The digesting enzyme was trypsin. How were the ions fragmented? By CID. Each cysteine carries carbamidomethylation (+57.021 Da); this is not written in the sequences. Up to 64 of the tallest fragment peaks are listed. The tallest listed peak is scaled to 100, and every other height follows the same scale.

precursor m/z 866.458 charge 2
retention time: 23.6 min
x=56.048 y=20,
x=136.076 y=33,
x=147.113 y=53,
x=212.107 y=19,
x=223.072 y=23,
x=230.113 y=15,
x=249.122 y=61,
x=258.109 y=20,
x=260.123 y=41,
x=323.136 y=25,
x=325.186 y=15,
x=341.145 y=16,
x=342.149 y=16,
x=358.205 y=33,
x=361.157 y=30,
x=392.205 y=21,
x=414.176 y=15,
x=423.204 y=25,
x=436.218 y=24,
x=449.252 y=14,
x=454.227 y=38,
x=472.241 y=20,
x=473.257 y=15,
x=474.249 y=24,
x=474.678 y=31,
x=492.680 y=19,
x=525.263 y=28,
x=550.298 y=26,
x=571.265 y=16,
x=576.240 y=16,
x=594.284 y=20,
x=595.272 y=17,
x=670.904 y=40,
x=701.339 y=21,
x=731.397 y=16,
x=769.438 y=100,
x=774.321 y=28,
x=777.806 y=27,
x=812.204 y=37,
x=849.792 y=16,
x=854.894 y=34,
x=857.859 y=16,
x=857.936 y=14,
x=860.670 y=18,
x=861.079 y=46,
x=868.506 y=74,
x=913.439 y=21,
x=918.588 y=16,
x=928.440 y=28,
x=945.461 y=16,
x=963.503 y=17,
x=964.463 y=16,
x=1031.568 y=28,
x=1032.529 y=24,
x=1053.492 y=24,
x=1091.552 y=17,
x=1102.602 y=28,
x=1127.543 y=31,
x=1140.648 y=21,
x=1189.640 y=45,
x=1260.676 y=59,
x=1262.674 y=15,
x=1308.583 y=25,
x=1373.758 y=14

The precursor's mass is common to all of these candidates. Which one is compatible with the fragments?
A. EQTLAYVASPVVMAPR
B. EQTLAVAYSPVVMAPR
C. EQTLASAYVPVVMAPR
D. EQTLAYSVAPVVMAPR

Answer C: EQTLASAYVPVVMAPR. b and y ions that find a matching peak: 7 for A, 7 for B, 11 for C and 7 for D.

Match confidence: 0.99
Peaks accounted for: 474.249 -> y4+; 769.438 -> y7+; 868.506 -> y8+; 1031.568 -> y9+; 1102.602 -> y10+; 1189.640 -> y11+; 1260.676 -> y12+; 1373.758 -> y13+; 258.109 -> b2+; 472.241 -> b4+; 701.339 -> b7+; 341.145 -> b3-H2O+; 454.227 -> b4-H2O+; 525.263 -> b5-H2O+; 945.461 -> b9-H2O+; 230.113 -> a2+; 857.936 -> p-NH3++; 136.076 -> immonium Y